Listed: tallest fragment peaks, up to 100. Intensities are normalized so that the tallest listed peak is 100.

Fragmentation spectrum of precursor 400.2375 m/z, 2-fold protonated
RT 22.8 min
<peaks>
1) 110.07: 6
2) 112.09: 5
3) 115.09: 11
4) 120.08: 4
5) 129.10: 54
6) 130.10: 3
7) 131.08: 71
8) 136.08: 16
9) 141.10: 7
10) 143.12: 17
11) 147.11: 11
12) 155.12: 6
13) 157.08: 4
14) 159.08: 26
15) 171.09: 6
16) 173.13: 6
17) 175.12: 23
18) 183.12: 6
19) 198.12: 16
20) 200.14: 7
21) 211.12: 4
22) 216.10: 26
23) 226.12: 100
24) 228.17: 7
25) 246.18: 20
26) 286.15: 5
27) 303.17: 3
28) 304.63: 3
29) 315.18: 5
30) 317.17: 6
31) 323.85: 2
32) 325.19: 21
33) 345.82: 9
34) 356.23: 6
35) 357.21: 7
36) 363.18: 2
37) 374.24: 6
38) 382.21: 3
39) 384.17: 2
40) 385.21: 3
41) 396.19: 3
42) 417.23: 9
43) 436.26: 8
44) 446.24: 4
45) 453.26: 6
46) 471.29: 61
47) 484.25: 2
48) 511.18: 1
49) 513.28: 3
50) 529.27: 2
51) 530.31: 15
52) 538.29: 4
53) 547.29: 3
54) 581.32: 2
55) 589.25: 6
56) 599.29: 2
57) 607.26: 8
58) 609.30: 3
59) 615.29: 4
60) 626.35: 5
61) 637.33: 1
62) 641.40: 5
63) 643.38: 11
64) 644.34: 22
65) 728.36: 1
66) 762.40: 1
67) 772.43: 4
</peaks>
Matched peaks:
a2 131.08
y4 471.29
y1-H2O 129.10
b2 159.08
b3 216.10
internal-PQV 325.19
y2 246.18
y1 147.11
y3-NH3 357.21
y2-H2O 228.17
y3 374.24
y3-H2O 356.23
y6 641.40
Best hit: SAGIPQVK
Confidence in the match: 0.99
Formula: C35H62N10O11; Precursor error: +0.6 ppm; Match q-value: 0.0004; Organism: Corynebacterium glutamicum; Precursor neutral mass: 798.460 Da

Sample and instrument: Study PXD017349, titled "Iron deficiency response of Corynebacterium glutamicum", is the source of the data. Organism of origin: Corynebacterium glutamicum ATCC 13032. Recorded for this sample: strain: ATCC 13032; genotype: wild type; material: cells; medium: glucose minimal medium; time: late exponential phase; treatment: regular iron; dose: 36 µM iron. Protein digestion was performed with trypsin. The mass spectrometer was TripleTOF 6600.